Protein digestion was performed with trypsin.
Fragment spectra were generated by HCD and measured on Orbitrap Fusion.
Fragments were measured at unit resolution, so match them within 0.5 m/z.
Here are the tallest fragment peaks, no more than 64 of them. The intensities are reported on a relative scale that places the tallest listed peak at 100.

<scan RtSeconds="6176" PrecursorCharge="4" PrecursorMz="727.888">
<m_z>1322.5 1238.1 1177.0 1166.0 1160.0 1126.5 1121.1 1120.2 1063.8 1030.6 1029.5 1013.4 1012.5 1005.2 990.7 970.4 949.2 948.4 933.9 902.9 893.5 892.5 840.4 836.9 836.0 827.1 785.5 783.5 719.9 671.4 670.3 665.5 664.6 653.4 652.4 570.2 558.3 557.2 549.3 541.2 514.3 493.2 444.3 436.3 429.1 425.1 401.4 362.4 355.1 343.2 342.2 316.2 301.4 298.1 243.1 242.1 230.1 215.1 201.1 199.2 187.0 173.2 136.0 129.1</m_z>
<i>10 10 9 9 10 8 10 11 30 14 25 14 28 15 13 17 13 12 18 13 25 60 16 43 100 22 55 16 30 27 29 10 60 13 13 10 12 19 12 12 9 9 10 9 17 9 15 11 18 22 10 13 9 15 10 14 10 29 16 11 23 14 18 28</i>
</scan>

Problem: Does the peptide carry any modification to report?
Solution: No modification to report.

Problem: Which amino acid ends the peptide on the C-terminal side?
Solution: Lysine, written K.

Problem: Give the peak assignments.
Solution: 362.4 (y3), 1029.5 (y9), 664.6 (y12++), 785.5 (y14++), 836.0 (y15++), 949.2 (y17++), 1063.8 (y19++), 1120.2 (y20++), 201.1 (b2), 316.2 (b3), 429.1 (b4), 557.2 (b5), 670.3 (b6), 783.5 (b7), 1012.5 (b9), 1166.0 (b21++), 129.1 (y1-H2O), 719.9 (y13-H2O++), 652.4 (b6-H2O), 653.4 (b6-NH3), 173.2 (a2), 892.5 (y8 or y16++), 1013.4 (b9 isotope), 1030.6 (y9 isotope)

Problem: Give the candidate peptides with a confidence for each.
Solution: ISDLQLLNDLLTLEGLQHADQTDKSK, probability 99%

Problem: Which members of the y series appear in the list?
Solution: y3, y9, y12, y14, y15, y17, y19 and y20.

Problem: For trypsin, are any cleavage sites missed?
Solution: Missed sites: 1, after K24.